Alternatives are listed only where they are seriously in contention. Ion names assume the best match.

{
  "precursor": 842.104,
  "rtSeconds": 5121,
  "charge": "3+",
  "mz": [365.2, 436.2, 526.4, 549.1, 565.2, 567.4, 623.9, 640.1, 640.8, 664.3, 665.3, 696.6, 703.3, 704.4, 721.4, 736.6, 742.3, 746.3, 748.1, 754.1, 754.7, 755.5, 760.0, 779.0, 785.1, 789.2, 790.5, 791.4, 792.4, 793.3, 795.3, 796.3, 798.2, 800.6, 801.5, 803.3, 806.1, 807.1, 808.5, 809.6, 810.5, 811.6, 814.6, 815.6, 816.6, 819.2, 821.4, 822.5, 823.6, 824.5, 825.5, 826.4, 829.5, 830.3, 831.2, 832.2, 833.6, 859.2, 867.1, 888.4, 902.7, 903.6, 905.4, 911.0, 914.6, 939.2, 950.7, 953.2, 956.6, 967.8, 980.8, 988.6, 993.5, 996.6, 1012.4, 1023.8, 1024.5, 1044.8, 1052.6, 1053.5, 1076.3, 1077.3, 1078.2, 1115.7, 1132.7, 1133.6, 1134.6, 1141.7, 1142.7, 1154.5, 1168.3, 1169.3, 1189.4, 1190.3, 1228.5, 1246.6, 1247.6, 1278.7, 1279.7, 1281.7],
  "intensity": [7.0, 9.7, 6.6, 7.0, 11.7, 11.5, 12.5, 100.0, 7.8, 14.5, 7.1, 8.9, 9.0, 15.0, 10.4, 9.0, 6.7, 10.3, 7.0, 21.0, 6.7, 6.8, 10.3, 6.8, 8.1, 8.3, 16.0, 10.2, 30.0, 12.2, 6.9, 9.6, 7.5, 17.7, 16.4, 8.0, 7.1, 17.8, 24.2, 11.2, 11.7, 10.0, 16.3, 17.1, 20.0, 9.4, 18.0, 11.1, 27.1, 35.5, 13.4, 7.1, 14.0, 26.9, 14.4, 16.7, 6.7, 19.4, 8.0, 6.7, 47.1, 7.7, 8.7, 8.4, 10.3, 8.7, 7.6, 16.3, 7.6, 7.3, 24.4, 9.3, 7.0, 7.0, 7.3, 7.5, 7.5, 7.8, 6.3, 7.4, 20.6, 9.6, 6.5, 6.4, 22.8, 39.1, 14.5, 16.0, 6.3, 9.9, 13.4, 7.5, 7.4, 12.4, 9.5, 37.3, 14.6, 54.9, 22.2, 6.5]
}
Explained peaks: 640.1: y11++, 1278.7: y11, 902.7: y16++, 1133.6: b11, 1246.6: b12, 792.4: y7, 808.5: b8, 1279.7: y11 iso1, 859.2: y15++, 953.2: y17++, 1247.6: b12 iso1, 664.3: y6, 1134.6: b11 iso1, 623.9: b12++, 793.3: y7 iso1, 565.2: y5, 810.5: y14++ or b15++, 567.4: b11++, 809.6: b8 iso1, 721.4: b7, 436.2: y4, 988.6: y18++, 703.3: b7-H2O, 696.6: y12++, 905.4: y8 or b9, 867.1: b16++, 665.3: y6 iso1, 365.2: y3, 549.1: b5, 1052.6: y9
Peptide call: LSNYAATSPEVLPEFLQVEAFAK [almost certain]
Modifications: none
Bonds covered: 12 of 22
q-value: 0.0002
Measured neutral mass: 2523.290 Da
Residues whose order the peaks leave open: L1-A5, P9-V11, P13-E14, F15-L16, F21-K23

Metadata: Peptides were produced with trypsin as the protease. MS2 fragmentation method: CID. Expect fragment mass errors of up to 0.5 m/z.